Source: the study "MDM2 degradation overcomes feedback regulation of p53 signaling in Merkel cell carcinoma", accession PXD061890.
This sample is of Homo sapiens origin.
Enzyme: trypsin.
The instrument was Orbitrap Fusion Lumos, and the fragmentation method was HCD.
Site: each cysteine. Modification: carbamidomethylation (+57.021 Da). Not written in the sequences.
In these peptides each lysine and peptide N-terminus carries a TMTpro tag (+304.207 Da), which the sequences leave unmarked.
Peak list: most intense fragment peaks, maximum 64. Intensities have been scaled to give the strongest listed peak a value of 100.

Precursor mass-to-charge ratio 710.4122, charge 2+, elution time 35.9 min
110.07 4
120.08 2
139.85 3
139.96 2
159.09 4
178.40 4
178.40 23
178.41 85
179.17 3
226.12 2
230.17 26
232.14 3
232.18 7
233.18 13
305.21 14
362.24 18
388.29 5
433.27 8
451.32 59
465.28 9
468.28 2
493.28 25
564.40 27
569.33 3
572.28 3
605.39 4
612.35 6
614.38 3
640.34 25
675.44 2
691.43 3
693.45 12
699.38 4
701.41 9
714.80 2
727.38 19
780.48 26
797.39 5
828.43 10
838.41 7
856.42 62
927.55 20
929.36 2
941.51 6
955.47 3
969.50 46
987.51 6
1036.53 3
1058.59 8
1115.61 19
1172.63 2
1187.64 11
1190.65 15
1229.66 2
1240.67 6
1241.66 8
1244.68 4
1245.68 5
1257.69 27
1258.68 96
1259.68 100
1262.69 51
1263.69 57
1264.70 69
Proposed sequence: GMFSEIK
Probability correct: 99%
Other contenders: none in contention
Mass error: +0.7 ppm | Backbone bonds with an ion: 6 of 6 | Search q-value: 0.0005 | Source protein: DNA ligase 3 (LIG3, P49916) | Protein positions: 502-508 | Protein's organism: Homo sapiens | Neutral mass: 1418.810 Da | Termini: one end was not made by the enzyme
What each peak is: imm F 120.08; intact tag 305.21; b1 362.24; y1 451.32; a2 465.28; b2 493.28; y2 564.40; a3 612.35; b3 640.34; y3-H2O 675.44; y3 693.45; a4 699.38; precursor-H2O++ 701.41; b4 727.38; y4 780.48; a5 828.43; b5-H2O 838.41; b5 856.42; y5 927.55; a6 941.51; b6 969.50; y6 1058.59